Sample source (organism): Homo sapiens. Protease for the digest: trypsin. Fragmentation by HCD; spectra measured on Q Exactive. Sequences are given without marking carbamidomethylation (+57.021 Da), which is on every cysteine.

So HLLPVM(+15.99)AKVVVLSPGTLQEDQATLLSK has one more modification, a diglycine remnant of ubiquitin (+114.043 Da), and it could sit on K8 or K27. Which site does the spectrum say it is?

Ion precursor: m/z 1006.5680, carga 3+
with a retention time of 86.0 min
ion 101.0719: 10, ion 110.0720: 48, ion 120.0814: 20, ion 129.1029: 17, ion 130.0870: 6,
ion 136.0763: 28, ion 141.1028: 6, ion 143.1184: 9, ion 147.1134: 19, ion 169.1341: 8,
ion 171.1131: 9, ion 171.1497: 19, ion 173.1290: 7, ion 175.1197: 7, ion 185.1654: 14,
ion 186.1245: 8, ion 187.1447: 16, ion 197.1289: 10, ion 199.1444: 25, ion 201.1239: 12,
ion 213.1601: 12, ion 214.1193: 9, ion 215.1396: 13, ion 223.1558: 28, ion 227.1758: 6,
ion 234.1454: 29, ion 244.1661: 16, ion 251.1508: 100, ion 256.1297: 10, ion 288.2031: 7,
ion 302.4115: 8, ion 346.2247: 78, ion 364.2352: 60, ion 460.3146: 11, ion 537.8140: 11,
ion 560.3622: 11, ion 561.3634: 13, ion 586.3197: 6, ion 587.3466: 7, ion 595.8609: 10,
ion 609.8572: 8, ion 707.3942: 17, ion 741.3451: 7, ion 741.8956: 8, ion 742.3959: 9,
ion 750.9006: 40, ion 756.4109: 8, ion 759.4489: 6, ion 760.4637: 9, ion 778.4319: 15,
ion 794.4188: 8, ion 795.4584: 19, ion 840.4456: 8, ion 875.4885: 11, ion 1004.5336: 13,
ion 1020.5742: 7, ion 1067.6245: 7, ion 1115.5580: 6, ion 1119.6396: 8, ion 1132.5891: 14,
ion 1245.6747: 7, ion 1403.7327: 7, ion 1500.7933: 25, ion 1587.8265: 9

Putting the modification on K8 matches y2 at 234.1454, y14++ at 750.9006 and y14 at 1500.7933; putting it on K27 does not. The modification is located at K8, i.e. HLLPVM(+15.99)AK(+114.04)VVVLSPGTLQEDQATLLSK.

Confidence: confident
What each peak is: 147.1134 y1; 234.1454 y2; 460.3146 y4; 561.3634 y5; 760.4637 y7; 875.4885 y8; 1004.5336 y9; 1132.5891 y10; 1245.6747 y11; 1403.7327 y13; 1500.7933 y14; 750.9006 y14++; 1587.8265 y15; 794.4188 y15++; 251.1508 b2; 364.2352 b3; 560.3622 b5; 707.3942 b6; 778.4319 b7; 1020.5742 b8; 1119.6396 b9; 609.8572 b10++; 759.4489 b13++; 129.1029 y1-H2O; 130.0870 y1-NH3; 1115.5580 y10-NH3; 741.8956 y14-H2O++; 742.3959 y14-NH3++; 346.2247 b3-H2O; 223.1558 a2; 169.1341 internal PV-CO; 171.1497 internal VV-CO; 173.1290 internal LS-CO; 185.1654 internal VL-CO; 187.1447 internal TL-CO; 197.1289 internal PV; 199.1444 internal VV; 201.1239 internal LS; 213.1601 internal VL; 215.1396 internal TL; 227.1758 internal LL; 256.1297 internal PGT; 756.4109 internal PVM(+15.99)AK(+114.04)V; 101.0719 Imm-Q; 110.0720 Imm-H